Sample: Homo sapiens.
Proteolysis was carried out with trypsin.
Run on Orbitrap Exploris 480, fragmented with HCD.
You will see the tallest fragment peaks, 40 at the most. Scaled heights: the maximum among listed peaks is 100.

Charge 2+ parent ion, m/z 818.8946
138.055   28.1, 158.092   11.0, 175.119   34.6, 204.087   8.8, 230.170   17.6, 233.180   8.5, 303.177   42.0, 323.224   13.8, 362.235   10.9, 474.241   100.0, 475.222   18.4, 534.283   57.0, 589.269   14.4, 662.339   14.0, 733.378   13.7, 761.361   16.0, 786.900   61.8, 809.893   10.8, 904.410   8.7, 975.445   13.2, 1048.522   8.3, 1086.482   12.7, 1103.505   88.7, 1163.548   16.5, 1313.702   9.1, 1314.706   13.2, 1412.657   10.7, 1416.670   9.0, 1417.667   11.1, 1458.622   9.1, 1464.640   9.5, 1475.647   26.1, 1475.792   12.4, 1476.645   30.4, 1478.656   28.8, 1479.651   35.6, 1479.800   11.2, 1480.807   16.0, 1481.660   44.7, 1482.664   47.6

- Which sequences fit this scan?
  (+304.21)-GGN(+0.98)QASVEN(+0.98)GNAGR
Match confidence: firm

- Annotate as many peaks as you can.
  474.241 = y5; 1103.505 = y11; 534.283 = b3; 303.177 = y3; 175.119 = y1; 1163.548 = b9; 589.269 = y6; 662.339 = b4; 733.378 = b5; 975.445 = y10; 1086.482 = y11-NH3; 158.092 = y1-NH3; 362.235 = b1; 809.893 = prec-H2O^2; 904.410 = y9; 1048.522 = b8